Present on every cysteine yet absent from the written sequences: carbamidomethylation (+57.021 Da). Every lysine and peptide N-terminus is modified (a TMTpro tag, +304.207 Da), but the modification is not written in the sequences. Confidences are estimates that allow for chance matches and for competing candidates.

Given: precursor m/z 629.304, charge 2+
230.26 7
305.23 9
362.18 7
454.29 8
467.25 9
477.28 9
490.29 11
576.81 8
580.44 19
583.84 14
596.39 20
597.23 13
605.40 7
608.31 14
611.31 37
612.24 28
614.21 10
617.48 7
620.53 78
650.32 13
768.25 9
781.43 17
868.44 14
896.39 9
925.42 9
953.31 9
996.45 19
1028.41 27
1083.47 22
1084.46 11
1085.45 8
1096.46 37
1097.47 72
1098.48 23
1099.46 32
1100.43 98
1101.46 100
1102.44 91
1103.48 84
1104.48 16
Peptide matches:
  GQCMSGASR - almost certain, 99%
Mods: only the fixed ones; Chemical formula: C42[13C]7H85N15[15N]2O17S2; Matched intensity: 24%; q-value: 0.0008; Protein match: A-kinase anchor protein 8-like (AKAP8L, Q9ULX6); Taxon: Homo sapiens; Neutral mass: 1256.593 Da; Stretches of unproven order: none
Interpreted peaks: y5 477.28, y6 608.31, y7 768.25, y8 896.39, b1 362.18, b2 490.29, b3 650.32, b4 781.43, b5 868.44, b6 925.42, b7 996.45, b8 1083.47, y5-H2O++ 230.26, prec-H2O++ 620.53, b8 iso1 1084.46

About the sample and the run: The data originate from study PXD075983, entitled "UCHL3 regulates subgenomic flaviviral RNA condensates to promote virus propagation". Sample: Homo sapiens. The digest was prepared with trypsin. Which instrument and fragmentation? Q Exactive HF and CID. Fragment tolerance: 0.5 m/z.